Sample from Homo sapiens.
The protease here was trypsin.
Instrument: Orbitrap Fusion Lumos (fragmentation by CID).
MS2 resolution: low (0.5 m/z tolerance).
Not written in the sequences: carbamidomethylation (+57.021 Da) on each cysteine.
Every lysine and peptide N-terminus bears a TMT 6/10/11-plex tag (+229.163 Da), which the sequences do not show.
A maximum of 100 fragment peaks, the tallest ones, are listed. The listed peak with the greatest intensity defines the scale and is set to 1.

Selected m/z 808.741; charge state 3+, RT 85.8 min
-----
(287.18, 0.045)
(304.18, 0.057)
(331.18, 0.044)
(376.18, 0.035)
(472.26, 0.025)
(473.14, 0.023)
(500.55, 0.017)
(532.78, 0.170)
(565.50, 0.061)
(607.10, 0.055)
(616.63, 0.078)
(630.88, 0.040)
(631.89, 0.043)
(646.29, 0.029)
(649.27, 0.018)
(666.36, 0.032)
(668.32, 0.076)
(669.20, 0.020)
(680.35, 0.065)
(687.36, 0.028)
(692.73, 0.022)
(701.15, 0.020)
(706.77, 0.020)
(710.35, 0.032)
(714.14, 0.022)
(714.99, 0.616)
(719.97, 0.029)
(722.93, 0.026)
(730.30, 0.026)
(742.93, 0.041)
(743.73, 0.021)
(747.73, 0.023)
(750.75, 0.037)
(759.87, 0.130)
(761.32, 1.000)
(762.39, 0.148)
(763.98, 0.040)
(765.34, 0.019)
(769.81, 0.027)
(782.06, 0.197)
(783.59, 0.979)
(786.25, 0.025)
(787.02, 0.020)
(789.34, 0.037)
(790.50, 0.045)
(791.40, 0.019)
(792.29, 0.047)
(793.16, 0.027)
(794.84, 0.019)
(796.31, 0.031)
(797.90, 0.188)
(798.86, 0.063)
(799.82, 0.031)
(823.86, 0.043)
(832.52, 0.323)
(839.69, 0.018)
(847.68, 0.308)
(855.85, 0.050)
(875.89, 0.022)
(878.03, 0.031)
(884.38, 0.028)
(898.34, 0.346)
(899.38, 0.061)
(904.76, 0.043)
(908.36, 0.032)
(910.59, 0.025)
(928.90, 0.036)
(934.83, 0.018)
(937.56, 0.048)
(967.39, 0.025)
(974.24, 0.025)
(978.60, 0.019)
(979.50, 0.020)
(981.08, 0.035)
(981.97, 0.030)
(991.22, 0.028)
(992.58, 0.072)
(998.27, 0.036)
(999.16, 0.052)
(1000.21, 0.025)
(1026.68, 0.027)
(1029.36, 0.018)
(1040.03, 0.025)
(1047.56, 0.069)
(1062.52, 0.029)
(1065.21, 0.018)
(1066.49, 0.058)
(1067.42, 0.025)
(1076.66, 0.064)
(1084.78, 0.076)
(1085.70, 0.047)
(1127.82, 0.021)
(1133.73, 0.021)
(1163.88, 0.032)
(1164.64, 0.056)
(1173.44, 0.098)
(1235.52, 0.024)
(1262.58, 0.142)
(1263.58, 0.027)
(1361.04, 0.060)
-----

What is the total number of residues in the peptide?
Its length is 20 residues.

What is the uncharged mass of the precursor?
2423.201 Da [(m/z − 1.00728) × 3].

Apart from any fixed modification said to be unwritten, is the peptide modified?
Affirmative: phosphorylation on S11.

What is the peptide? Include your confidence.
DTSLDFRPVVS[Phospho]PANGVEGVR
Reliability: very strong, 99%

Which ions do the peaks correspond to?
331.18 is y3 +GVR | 730.30 is y7 | 898.34 is y9 +PA | 832.52 is y15++ | 646.29 is b4 | 761.32 is b5 +D | 908.36 is b6 +F | 532.78 is b7++ +R | 847.68 is b13++ | 1066.49 is y11-H3PO4 | 1262.58 is y13-H3PO4 | 783.59 is y15-H3PO4++ | 714.99 is b11-H3PO4++ | 855.85 is b14-H3PO4++ | 884.38 is b15-H3PO4++ | 762.39 is b5 iso1 | 899.38 is y9 iso1 | 1067.42 is y11-H3PO4 iso1

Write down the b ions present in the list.
b4, b5, b6, b7 and b13.

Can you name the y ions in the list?
y3, y7, y9 and y15.

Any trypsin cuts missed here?
No, none.

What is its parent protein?
RING finger protein 214 (RNF214, Q8ND24), residues 166 to 185.